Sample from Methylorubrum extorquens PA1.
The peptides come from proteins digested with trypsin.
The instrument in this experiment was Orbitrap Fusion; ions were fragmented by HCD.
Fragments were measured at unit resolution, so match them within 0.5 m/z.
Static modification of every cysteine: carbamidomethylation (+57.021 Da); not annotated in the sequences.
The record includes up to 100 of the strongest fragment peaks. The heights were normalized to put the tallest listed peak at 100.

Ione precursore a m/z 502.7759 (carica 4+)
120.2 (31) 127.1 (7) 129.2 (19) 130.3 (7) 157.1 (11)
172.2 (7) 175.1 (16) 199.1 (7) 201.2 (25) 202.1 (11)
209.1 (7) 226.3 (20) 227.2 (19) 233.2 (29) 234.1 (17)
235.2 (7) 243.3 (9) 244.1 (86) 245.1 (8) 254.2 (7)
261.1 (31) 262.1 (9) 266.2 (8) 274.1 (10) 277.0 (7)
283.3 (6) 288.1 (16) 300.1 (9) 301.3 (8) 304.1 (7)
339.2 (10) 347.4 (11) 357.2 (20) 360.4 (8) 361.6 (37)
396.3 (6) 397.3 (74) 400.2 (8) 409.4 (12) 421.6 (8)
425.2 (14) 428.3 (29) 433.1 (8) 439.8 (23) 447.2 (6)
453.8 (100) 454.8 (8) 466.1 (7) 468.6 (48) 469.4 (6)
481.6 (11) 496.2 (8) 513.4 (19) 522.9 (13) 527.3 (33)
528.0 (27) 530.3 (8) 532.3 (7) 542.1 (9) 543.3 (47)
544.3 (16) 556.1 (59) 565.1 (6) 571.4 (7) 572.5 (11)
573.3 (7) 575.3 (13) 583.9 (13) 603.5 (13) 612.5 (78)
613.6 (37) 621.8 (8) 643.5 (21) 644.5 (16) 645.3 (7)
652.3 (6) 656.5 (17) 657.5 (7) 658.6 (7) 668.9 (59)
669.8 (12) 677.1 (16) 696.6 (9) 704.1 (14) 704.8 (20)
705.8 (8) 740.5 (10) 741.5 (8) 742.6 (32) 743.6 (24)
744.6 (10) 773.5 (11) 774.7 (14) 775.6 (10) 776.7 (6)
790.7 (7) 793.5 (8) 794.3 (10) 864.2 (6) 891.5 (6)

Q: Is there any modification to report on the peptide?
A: No, there is none to report.

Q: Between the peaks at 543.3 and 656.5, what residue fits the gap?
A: The two peaks differ by 113.2; this matches leucine or isoleucine (L/I), residue mass 113.1.

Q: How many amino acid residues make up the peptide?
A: The peptide is 18 residues long.

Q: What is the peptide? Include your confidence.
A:
1. SRPPHFALFGNQLDALPK 99%

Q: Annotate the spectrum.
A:
- 453.8: b8(2+)
- 244.1: y2 or b2
- 397.3: b7(2+)
- 556.1: b10(2+)
- 543.3: y5
- 361.6: b6(2+)
- 527.3: b9(2+)
- 120.2: immonium F
- 428.3: y4
- 357.2: y3
- 656.5: y6
- 544.3: y5+i
- 677.1: b12(2+)
- 575.3: b5
- 339.2: y3-18
- 657.5: y6+i